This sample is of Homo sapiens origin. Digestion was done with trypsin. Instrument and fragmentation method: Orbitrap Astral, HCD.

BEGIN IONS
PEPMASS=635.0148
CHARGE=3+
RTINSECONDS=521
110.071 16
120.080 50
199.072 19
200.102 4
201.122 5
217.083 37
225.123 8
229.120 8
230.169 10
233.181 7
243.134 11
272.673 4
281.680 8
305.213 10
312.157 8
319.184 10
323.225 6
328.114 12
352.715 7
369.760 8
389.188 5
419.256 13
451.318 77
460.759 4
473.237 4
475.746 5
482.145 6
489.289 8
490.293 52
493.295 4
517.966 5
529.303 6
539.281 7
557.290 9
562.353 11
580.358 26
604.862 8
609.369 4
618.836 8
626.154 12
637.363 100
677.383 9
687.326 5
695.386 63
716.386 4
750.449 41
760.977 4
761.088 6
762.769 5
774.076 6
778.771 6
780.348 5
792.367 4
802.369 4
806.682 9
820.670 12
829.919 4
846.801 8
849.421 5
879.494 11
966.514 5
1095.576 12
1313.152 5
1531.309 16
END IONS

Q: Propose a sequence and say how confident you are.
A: {"[TMTpro]-NAFLESELDEK[TMTpro]": "99%"}

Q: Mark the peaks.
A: 120.080 is imm. F, 199.072 is int ES-18, 201.122 is int LD-28, 217.083 is int ES, 225.123 is int LE-18, 229.120 is int LD, 243.134 is int LE, 281.680 is y2-18^2, 305.213 is cleaved tag, 419.256 is b1, 451.318 is y1, 490.293 is b2, 562.353 is y2-18, 580.358 is y2, 609.369 is a3, 637.363 is b3, 677.383 is y3-18, 695.386 is y3, 750.449 is b4, 879.494 is b5, 966.514 is b6, 1095.576 is b7